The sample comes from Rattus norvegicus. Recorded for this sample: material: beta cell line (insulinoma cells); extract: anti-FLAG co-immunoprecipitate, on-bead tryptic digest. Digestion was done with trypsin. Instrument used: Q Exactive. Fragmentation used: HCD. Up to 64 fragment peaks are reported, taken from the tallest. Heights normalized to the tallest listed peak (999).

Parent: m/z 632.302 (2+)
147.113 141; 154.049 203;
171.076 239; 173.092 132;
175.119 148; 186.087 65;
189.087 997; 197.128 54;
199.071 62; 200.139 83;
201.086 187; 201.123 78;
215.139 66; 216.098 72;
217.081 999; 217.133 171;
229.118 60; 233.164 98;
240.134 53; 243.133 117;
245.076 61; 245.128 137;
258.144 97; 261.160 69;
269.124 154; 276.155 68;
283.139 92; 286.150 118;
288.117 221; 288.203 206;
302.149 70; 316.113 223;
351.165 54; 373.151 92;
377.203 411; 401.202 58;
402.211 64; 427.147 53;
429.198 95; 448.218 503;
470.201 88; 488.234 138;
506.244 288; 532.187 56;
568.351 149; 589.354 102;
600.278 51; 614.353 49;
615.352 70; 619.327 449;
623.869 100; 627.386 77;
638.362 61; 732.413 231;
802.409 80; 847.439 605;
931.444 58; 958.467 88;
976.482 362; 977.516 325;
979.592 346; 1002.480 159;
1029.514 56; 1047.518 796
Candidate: SEAEDILETEK (confident)
Calculated monoisotopic mass: 1262.5878 Da | Explained intensity: 61% | Bonds covered: 9 of 10 | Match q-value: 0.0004 | Protein match: Plasminogen receptor (KT) (Plgrkt, D4ACN8) | Organism: Rattus norvegicus | Measured neutral mass: 1262.589 Da | Order not fixed by the main ion series: S1-E2
Ion assignments:
147.113  y1
276.155  y2
377.203  y3
506.244  y4
619.327  y5
732.413  y6
847.439  y7
976.482  y8
1047.518  y9
217.081  b2
288.117  b3
532.187  b5
258.144  y2-H2O
488.234  y4-H2O
958.467  y8-H2O
1029.514  y9-H2O
199.071  b2-H2O
189.087  a2
173.092  internal EA-CO
201.086  internal EA
201.123  internal DI-CO
215.139  internal LE-CO
229.118  internal DI
243.133  internal LE
245.076  internal ED
316.113  internal AED
429.198  internal AEDI